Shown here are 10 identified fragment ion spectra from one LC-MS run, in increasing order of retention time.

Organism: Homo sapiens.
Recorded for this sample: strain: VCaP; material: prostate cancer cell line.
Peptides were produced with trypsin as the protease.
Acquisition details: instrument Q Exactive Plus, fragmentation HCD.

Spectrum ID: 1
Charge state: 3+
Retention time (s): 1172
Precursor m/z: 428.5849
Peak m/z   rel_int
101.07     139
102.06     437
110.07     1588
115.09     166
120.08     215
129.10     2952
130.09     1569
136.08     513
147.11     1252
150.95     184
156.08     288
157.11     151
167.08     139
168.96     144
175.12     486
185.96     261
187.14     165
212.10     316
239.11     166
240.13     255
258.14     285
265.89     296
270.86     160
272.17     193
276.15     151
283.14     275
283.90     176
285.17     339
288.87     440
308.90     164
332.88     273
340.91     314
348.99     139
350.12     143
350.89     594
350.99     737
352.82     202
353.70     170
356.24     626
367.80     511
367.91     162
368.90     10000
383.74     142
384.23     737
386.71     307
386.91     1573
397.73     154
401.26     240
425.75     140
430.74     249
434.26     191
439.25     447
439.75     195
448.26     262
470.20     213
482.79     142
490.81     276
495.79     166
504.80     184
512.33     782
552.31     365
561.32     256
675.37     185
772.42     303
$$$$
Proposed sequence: RQVKPNATLEK (secure)
PTMs: none; Formula: C55H98N18O17; Backbone bonds with an ion: 9 of 10; Organism: Homo sapiens
Peak identities: 129.10 y1-H2O; 130.09 y1-NH3; 147.11 y1; 512.33 b4; 384.23 b3; 356.24 a3; 439.25 b8-H2O(2+); 102.06 E immonium; 285.17 b2; 386.71 y7(2+); 772.42 y7; 258.14 y2-H2O; 283.14 int. PNA; 448.26 b8(2+); 561.32 y5; 439.75 b8-NH3(2+); 675.37 y6; 504.80 b9(2+); 353.70 b6-NH3(2+); 495.79 b9-H2O(2+); 397.73 b7(2+); 276.15 y2; 101.07 Q immonium

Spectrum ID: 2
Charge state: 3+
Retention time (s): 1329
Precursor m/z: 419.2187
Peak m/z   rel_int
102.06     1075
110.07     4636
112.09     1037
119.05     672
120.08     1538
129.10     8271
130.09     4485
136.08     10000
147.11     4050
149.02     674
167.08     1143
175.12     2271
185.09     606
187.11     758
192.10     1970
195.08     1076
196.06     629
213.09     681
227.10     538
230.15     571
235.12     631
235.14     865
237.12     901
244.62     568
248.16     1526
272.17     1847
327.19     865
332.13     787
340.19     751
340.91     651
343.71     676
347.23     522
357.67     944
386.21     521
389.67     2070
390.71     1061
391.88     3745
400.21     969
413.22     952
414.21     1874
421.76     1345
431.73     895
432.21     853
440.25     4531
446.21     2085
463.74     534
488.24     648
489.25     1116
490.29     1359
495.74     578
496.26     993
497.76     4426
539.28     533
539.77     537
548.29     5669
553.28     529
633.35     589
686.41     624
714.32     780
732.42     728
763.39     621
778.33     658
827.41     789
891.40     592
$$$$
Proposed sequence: EM[+15.9949]HRPELVTK (secure)
PTMs: oxidation on M2; Formula: C53H90N16O17S; Backbone bonds with an ion: 6 of 9; Organism: Homo sapiens
Peak identities: 129.10 y1-H2O; 110.07 H immonium; 130.09 y1-NH3; 147.11 y1; 446.21 b7-H2O(2+); 389.67 b6-H2O(2+); 248.16 y2; 490.29 y8(2+); 421.76 y7(2+); 102.06 a1; 112.09 R-NH3 immonium; 413.22 precursor-H2O(3+); 327.19 y8(3+); 340.19 int. PEL; 213.09 b2-CH4SO; 343.71 y6(2+); 778.33 b6-H2O; 686.41 y6; 495.74 b8-H2O(2+); 230.15 y2-H2O; 347.23 y3

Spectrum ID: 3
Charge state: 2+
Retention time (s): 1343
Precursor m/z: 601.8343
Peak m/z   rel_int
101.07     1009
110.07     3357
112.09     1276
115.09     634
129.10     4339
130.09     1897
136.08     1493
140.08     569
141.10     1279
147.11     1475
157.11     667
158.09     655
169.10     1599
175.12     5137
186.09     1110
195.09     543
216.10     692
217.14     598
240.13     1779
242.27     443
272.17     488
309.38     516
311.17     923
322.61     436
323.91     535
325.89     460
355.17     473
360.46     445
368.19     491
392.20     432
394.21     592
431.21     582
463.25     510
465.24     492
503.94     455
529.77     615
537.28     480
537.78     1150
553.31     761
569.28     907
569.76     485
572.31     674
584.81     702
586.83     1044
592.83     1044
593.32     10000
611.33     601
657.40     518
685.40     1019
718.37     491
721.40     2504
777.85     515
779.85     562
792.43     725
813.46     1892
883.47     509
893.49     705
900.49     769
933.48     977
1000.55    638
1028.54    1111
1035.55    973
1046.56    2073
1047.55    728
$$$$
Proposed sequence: RLQSSLQSQR (secure)
PTMs: none; Formula: C48H87N19O17; Backbone bonds with an ion: 7 of 9; Organism: Homo sapiens
Peak identities: 593.32 precursor-NH3(2+); 175.12 y1; 1046.56 y9; 813.46 b7; 112.09 R-NH3 immonium; 1028.54 b9; 592.83 precursor-H2O(2+); 685.40 b6; 101.07 Q immonium; 933.48 y8; 900.49 b8; 572.31 b5; 157.11 y1-H2O; 158.09 y1-NH3; 1000.55 a9; 394.21 y7-H2O(2+); 657.40 a6; 883.47 b8-NH3

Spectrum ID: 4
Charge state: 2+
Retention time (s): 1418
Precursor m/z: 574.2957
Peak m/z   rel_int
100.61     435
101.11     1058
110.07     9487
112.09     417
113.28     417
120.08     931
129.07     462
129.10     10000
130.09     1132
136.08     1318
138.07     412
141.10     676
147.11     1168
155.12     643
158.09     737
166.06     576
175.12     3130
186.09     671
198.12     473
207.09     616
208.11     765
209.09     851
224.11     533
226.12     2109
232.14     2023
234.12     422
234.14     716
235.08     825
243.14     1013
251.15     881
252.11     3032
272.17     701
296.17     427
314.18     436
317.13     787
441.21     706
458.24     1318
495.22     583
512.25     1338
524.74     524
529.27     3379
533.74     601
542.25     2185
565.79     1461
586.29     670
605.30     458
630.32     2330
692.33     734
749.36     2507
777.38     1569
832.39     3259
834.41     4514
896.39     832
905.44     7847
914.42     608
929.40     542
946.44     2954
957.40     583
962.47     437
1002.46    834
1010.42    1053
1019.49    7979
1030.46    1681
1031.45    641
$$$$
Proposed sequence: KNAGFTPQER (secure)
PTMs: none; Formula: C49H78N16O16; Backbone bonds with an ion: 7 of 9; Organism: Homo sapiens
Peak identities: 1019.49 y9; 905.44 y8; 834.41 y7; 529.27 y4; 175.12 y1; 630.32 y5; 226.12 b2-NH3; 777.38 y6; 565.79 precursor-NH3(2+); 512.25 y4-NH3; 101.11 a1; 243.14 b2; 120.08 F immonium; 1002.46 y9-NH3; 158.09 y1-NH3; 314.18 b3; 296.17 b3-H2O; 112.09 R-NH3 immonium
Apparently also in the isolation window: HNM[+15.9949]GSFPEGR [z=2] - 232.14 y2; 252.11 b2; 458.24 y4; 605.30 y5; 692.33 y6; 749.36 y7; 896.39 y8

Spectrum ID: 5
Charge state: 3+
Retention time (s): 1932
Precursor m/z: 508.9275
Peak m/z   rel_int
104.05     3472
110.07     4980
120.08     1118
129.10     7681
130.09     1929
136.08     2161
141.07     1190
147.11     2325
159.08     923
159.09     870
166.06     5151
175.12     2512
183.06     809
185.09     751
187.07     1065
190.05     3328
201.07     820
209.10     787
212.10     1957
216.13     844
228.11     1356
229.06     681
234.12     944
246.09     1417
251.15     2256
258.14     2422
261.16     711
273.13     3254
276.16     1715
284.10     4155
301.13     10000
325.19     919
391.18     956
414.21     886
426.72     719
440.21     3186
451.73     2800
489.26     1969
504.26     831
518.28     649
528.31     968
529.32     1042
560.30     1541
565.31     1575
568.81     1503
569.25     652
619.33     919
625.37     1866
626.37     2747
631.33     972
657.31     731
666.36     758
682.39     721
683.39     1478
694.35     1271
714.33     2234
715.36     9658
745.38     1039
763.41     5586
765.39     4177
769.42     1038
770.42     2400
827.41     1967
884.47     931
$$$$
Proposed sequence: ADTTTGSKPTGVFSR (probable)
PTMs: none; Formula: C64H105N19O24; Backbone bonds with an ion: 8 of 14; Organism: Homo sapiens
Peak identities: 763.41 y7; 175.12 y1; 565.31 y5; 560.30 y11-NH3(2+); 568.81 y11(2+); 120.08 F immonium; 187.07 b2; 159.08 a2; 619.33 y12(2+); 666.36 y6; 518.28 y10(2+)

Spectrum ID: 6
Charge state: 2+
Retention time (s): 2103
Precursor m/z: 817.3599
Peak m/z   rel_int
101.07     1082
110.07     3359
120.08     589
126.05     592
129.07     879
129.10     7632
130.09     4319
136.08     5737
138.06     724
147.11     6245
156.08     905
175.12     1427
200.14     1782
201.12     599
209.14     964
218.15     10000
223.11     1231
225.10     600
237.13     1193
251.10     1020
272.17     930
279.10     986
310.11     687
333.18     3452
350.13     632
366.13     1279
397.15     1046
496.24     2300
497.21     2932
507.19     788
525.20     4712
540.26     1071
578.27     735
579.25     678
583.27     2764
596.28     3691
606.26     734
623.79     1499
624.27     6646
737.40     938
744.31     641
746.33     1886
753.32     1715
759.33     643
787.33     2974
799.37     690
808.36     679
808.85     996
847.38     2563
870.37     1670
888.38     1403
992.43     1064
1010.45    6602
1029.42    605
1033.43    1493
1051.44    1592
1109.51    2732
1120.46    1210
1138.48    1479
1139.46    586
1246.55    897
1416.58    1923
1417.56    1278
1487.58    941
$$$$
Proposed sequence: GASGDHVYTYSYDAK (secure)
PTMs: none; Formula: C72H100N18O26; Backbone bonds with an ion: 11 of 14; Organism: Homo sapiens
Peak identities: 218.15 y2; 129.10 y1-H2O; 624.27 b7; 1010.45 y8; 147.11 y1; 136.08 Y immonium; 525.20 b6; 130.09 y1-NH3; 596.28 a7; 333.18 y3; 110.07 H immonium; 787.33 b8; 497.21 y8-NH3(2+); 583.27 y5; 1109.51 y9; 847.38 y7; 496.24 y4; 1416.58 b13; 746.33 y6; 200.14 y2-H2O; 753.32 y13(2+); 870.37 b9-H2O; 1051.44 b10; 623.79 y10(2+); 1033.43 b10-H2O; 1138.48 b11; 888.38 b9; 366.13 int. SYD; 223.11 int. YS-CO; 1120.46 b11-H2O; 237.13 int. HV; 101.07 a2; 992.43 y8-H2O; 397.15 int. SGDH; 251.10 int. YS; 808.85 precursor-NH3(2+); 279.10 int. YD; 209.14 int. HV-CO; 129.07 b2; 507.19 b6-H2O; 606.26 b7-H2O; 310.11 int. GDH; 808.36 precursor-H2O(2+); 744.31 b14(2+); 350.13 int. YDA; 201.12 y2-NH3

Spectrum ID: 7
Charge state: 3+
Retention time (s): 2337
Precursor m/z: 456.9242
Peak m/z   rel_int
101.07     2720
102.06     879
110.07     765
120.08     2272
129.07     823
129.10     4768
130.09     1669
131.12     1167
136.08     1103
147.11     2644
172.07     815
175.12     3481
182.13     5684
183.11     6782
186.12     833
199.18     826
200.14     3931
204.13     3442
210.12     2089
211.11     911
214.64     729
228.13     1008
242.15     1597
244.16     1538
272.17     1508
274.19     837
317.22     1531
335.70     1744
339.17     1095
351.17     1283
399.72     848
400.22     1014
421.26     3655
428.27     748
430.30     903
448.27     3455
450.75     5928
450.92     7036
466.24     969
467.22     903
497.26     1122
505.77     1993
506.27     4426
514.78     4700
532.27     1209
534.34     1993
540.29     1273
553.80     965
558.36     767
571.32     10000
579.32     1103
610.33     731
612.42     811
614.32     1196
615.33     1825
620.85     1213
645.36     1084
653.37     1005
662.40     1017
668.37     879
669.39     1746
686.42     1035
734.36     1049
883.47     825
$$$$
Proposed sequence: QVLQTELERPR (secure)
PTMs: none; Formula: C58H101N19O19; Backbone bonds with an ion: 9 of 10; Organism: Homo sapiens
Peak identities: 571.32 y9(2+); 450.92 precursor-H2O(3+); 450.75 y7(2+); 514.78 y8(2+); 506.27 y8-NH3(2+); 200.14 a2; 175.12 y1; 101.07 a1; 210.12 b2-H2O; 505.77 y8-H2O(2+); 335.70 y5(2+); 242.15 int. LQ; 272.17 y2; 540.29 y4-NH3; 620.85 y10(2+); 400.22 y6(2+); 228.13 b2; 653.37 y5-NH3; 211.11 b2-NH3; 102.06 E immonium; 883.47 y7-NH3; 428.27 y3; 214.64 y3(2+)

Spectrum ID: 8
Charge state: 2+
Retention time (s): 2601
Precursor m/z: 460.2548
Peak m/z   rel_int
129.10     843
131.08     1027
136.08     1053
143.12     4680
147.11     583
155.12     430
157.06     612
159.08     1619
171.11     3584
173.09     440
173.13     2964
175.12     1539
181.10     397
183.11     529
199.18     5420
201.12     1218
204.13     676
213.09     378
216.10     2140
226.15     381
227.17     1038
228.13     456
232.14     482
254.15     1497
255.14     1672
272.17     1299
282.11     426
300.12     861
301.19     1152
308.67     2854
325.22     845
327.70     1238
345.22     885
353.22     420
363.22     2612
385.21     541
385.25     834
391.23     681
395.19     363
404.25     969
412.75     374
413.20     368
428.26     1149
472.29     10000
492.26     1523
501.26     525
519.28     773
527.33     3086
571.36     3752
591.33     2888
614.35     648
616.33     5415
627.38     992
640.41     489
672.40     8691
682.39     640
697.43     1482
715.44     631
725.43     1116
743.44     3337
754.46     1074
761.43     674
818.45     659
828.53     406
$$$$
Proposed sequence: TGGIVM[+15.9949]LGR (probable)
PTMs: oxidation on M6; Formula: C38H70N12O12S; Backbone bonds with an ion: 8 of 8; Organism: Homo sapiens
Peak identities: 527.33 y5-CH4SO; 591.33 y5; 216.10 b3; 159.08 b2; 175.12 y1; 492.26 y4; 697.43 y7-CH4SO; 428.26 y4-CH4SO; 754.46 y8-CH4SO; 131.08 a2; 345.22 y3; 761.43 y7; 818.45 y8; 640.41 y6-CH4SO; 232.14 y2

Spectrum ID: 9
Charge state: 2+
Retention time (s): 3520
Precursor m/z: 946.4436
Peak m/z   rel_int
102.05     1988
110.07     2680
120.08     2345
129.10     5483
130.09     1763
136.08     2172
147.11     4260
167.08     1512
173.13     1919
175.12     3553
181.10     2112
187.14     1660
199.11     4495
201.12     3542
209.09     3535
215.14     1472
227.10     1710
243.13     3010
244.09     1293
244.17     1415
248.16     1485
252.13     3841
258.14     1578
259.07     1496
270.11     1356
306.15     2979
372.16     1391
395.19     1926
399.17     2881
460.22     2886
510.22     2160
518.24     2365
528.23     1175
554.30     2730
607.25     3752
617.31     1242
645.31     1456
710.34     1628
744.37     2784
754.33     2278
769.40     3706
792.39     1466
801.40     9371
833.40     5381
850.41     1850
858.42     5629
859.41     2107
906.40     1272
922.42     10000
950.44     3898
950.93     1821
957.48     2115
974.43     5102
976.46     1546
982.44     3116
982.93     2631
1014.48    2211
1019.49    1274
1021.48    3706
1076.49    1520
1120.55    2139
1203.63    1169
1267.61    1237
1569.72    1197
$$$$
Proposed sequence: EPPPGM[+15.9949]FVVPDTVDM[+15.9949]TK (secure)
PTMs: oxidation on M6 and oxidation on M15; Formula: C83H130N18O28S2; Backbone bonds with an ion: 10 of 16; Organism: Homo sapiens
Peak identities: 922.42 y8; 801.40 y15-CH4SO(2+); 858.42 y8-CH4SO; 129.10 y1-H2O; 833.40 y15(2+); 199.11 a2; 147.11 y1; 252.13 int. PPG; 607.25 b6-H2O; 1021.48 y9; 209.09 b2-H2O; 306.15 b3-H2O; 460.22 b5-H2O; 399.17 int. PPGM[+15.9949]; 120.08 F immonium; 754.33 b7-H2O; 510.22 y4; 1120.55 y10; 102.05 a1; 395.19 y3; 130.09 y1-NH3; 227.10 b2; 710.34 y6; 248.16 y2; 1267.61 y11

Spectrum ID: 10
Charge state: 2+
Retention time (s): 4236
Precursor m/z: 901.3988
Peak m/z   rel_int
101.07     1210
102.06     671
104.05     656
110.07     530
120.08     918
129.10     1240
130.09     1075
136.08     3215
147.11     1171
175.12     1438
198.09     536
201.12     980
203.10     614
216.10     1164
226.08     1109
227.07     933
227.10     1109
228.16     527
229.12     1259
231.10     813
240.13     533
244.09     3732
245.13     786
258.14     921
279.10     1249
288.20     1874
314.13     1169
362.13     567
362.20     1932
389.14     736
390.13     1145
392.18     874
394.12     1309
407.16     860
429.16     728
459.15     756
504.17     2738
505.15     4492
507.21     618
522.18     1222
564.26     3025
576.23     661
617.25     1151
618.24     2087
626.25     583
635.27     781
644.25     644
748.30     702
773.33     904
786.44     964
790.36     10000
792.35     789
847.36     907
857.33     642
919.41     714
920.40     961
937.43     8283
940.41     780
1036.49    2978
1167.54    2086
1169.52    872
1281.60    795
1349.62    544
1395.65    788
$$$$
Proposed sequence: QDYDLMVFPESDSQK (secure)
PTMs: none; Formula: C78H116N18O29S; Backbone bonds with an ion: 10 of 14; Organism: Homo sapiens
Peak identities: 790.36 y7; 937.43 y8; 505.15 b4-NH3; 244.09 b2; 136.08 Y immonium; 564.26 y5; 1036.49 y9; 504.17 b4-H2O; 618.24 b5-NH3; 1167.54 y10; 362.20 y3; 394.12 int. DYD; 229.12 int. DL; 279.10 int. DY; 129.10 y1-H2O; 522.18 b4; 101.07 a1; 147.11 y1; 314.13 int. PES; 216.10 a2; 390.13 b3-NH3; 227.10 int. PE; 226.08 b2-H2O; 130.09 y1-NH3; 201.12 int. DL-CO; 920.40 y8-NH3; 227.07 b2-NH3; 258.14 y2-NH3; 120.08 F immonium; 847.36 b7-H2O; 773.33 y7-NH3; 392.18 int. YDL; 407.16 b3; 1395.65 y12; 245.13 int. LM; 635.27 b5; 389.14 b3-H2O; 429.16 int. PESD; 919.41 y8-H2O; 748.30 b6-H2O; 102.06 E immonium; 104.05 M immonium; 644.25 int. PESDSQ; 507.21 int. DYDL